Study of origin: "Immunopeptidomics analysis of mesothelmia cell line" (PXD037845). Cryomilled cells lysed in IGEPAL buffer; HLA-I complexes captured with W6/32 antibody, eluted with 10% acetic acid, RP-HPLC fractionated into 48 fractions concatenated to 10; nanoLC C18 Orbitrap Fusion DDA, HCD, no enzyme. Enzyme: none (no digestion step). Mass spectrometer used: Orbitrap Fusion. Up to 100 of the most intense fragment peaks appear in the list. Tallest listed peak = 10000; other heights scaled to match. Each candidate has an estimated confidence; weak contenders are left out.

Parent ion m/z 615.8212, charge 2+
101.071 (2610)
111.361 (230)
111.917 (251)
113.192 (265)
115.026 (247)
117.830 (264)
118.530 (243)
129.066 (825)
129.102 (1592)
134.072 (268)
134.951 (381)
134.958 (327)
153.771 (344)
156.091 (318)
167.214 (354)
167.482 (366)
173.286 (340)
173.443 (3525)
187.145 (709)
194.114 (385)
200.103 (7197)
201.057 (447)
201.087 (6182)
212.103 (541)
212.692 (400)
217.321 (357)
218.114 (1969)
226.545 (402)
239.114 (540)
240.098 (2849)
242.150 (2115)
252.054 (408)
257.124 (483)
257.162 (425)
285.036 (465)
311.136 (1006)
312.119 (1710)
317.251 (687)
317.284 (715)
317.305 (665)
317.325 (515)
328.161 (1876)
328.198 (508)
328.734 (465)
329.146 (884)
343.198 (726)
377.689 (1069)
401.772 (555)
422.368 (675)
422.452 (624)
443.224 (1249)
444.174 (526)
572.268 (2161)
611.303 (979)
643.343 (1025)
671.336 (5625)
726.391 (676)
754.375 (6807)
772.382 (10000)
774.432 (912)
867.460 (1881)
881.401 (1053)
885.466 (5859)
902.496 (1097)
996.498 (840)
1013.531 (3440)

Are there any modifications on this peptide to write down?
Negative.

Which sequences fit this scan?
KQADEVTLQQA (very high)

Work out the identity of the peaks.
101.07 (Imm-Q), 200.10 (y2-H2O), 201.09 (y2-NH3), 218.11 (y2), 242.15 (int(LQ)), 257.12 (int(QQ)), 257.16 (b2), 328.16 (y3-H2O), 328.20 (b3), 329.15 (y3-NH3), 343.20 (int(TLQ)), 377.69 (b7-H2O(2+)), 443.22 (b4), 444.17 (int(QADE)), 572.27 (b5), 643.34 (a6), 671.34 (b6), 754.38 (b7-H2O), 772.38 (b7), 867.46 (b8-H2O), 885.47 (b8), 996.50 (b9-NH3), 1013.53 (b9)

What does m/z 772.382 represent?
The m/z 772.382 peak is b7, meaning the first 7 residues (KQADEVT), charge 1+.